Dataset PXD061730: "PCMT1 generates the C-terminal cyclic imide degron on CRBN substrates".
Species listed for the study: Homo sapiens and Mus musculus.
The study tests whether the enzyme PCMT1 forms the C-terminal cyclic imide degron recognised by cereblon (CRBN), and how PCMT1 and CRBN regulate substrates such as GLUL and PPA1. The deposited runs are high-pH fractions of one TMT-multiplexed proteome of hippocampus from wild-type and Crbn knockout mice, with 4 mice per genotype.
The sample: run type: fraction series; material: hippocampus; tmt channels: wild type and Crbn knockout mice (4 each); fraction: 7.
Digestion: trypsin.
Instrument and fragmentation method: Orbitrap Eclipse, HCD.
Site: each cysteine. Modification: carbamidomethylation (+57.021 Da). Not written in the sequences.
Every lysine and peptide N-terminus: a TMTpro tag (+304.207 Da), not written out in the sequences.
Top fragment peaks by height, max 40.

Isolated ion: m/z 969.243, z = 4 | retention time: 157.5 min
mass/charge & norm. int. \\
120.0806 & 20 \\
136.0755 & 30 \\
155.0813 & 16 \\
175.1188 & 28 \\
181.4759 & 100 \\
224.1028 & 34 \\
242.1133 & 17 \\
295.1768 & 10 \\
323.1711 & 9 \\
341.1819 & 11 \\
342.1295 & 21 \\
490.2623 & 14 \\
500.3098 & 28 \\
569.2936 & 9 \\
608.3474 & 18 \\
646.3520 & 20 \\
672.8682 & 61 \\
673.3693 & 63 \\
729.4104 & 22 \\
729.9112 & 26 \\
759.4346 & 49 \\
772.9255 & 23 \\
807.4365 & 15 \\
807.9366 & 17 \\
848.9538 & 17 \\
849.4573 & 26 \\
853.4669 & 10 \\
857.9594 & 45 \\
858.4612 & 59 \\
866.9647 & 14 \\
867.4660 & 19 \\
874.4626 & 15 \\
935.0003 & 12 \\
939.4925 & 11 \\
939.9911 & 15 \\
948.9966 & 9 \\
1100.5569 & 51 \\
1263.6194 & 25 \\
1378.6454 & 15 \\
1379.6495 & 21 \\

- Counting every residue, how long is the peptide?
  Its length is 29 residues.

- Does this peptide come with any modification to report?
  None to report.

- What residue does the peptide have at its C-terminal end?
  Arginine, i.e. R.

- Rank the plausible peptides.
  FKDSEEISSTYFPGSVIDYPEDIGVSLDR
Confidence: confident, 99%

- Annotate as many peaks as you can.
  673.3693: b6^2 isotope | 672.8682: b6^2 | 858.4612: b10-18^2 isotope | 1100.5569: y10 | 759.4346: y7 | 857.9594: b10-18^2 | 224.1028: internal-PGS-18 | 136.0755: Y immonium | 500.3098: b3^2 | 175.1188: y1 | 729.9112: b7^2 isotope | 1263.6194: y11 | 772.9255: b8^2 | 729.4104: b7^2 | 1379.6495: y12 isotope | 342.1295: internal-PED | 120.0806: F immonium | 646.3520: y6 | 867.4660: b10^2 isotope | 608.3474: b5^2 | 242.1133: internal-PGS | 807.9366: b9-18^2 isotope | 155.0813: internal-PG | 874.4626: y8 | 807.4365: b9-18^2 | 939.9911: b11-17^2 | 1378.6454: y12 | 866.9647: b10^2 | 490.2623: y4 | 341.1819: internal-PGSV | 939.4925: b11-18^2 | 569.2936: internal-PGSVID

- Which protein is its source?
  Protein piccolo (Pclo, Q9QYX7, Mus musculus), residues 2155 to 2183.

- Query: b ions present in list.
  b3, b5, b6, b7, b8 and b10.

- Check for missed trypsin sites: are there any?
  1 altogether: after K2.